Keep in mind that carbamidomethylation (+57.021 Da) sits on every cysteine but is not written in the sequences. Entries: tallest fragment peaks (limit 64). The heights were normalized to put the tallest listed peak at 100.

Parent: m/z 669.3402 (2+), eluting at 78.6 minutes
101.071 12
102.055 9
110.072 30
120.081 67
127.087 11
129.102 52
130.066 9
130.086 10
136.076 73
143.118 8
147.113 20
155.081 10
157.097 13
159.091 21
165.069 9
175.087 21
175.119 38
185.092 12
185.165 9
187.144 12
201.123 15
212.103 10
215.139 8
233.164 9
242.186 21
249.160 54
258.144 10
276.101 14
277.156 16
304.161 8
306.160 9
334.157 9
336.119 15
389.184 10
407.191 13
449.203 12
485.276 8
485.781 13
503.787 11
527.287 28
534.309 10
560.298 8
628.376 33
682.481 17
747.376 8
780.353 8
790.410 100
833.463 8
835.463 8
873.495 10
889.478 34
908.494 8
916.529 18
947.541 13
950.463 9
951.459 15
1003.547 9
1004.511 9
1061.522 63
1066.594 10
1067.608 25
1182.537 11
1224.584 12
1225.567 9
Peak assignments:
175.119,y1
304.161,y2
790.410,y6
889.478,y7
1004.511,y8
1061.522,y9
1224.584,y10
277.156,b2
449.203,b4
249.160,a2
336.119,internal YGD
102.055,immonium E
120.081,immonium F
136.076,immonium Y
Potential peptides: {"LYGDVPFIEER": 0.99}
Mods: none; Chemical formula: C62H92N14O19; Precursor error: -0.4 ppm; Intensity explained: 43%; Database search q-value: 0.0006; Order not shown by the fragments: P6-E9

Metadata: The origin of the sample is Homo sapiens. The sample: material: anti-Flag immunoprecipitate from whole-cell lysate; extract: Flag affinity pull-down, SDS-PAGE gel bands. The proteins were cleaved with trypsin. The instrument in this experiment was Q Exactive HF; ions were fragmented by HCD.